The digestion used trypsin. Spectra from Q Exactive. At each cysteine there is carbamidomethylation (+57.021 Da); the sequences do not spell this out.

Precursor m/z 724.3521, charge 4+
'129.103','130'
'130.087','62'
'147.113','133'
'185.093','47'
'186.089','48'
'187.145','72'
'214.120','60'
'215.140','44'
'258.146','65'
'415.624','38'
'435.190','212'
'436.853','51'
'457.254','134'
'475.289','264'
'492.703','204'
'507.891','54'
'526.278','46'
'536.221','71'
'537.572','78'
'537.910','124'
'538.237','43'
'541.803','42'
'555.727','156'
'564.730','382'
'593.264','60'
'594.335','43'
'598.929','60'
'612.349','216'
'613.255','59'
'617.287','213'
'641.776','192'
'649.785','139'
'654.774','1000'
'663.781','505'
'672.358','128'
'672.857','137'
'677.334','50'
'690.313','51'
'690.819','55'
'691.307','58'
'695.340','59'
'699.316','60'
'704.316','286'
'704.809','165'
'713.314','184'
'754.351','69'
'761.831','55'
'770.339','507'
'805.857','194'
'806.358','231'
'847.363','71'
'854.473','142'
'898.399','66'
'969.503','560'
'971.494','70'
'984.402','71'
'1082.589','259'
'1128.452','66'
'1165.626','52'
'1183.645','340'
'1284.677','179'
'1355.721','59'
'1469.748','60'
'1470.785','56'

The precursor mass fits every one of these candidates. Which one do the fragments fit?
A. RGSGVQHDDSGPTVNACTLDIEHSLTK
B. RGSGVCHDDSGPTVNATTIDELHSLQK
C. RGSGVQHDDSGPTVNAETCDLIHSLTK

RGSGVCHDDSGPTVNATTIDELHSLQK, labeled B. Matched fragment ions of the b and y series: 3 for A, 25 for B and 3 for C.

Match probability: 0.99
Interpreted peaks:
147.113,y1
475.289,y4
612.349,y5
854.473,y7
969.503,y8
1082.589,y9
541.803,y9^2+
1183.645,y10
1284.677,y11
1355.721,y12
457.254,b5
617.287,b6
754.351,b7
435.190,b8^2+
984.402,b9
492.703,b9^2+
536.221,b10^2+
1128.452,b11
564.730,b11^2+
613.255,b12^2+
663.781,b13^2+
713.314,b14^2+
770.339,b15^2+
805.857,b16^2+
537.572,b16^3+
129.103,y1-H2O
130.087,y1-NH3
258.146,y2-NH3
594.335,y5-H2O
1165.626,y10-H2O
555.727,b11-H2O^2+
654.774,b13-H2O^2+
704.316,b14-H2O^2+
704.809,b14-NH3^2+
761.831,b15-NH3^2+
898.399,b18-NH3^2+
186.089,int. NA
187.145,int. TI-CO
214.120,int. VN
215.140,int. TI
537.910,b16^3+ M+1
806.358,b16^2+ M+1